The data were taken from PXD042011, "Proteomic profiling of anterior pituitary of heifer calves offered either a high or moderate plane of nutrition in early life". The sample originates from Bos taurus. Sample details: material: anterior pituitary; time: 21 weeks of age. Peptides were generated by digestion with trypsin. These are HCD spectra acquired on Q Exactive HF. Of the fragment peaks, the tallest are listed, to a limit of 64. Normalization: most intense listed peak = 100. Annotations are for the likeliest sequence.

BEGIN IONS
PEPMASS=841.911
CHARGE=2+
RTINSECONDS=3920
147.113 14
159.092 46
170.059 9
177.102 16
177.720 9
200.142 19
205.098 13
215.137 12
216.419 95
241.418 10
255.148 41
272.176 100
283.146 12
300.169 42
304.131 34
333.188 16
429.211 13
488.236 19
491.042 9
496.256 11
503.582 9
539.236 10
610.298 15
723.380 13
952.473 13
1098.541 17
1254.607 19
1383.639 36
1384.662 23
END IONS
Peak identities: [(147.11, "y1 +K"), (333.19, "y2 +W"), (496.26, "y3 +Y"), (610.30, "y4 +N"), (723.38, "y5 +L"), (952.47, "y7 +QT"), (1254.61, "y10 +SSQ"), (1383.64, "y11 +E"), (300.17, "b2 +WL"), (429.21, "b3 +E"), (272.18, "a2"), (215.14, "int TL"), (159.09, "W immonium")]
Shortlist:
* WLESSQQTLNYWK (confident)
Chemical formula: C78H111N19O23
Share of listed intensity explained: 50%
Bond coverage: 8 of 12
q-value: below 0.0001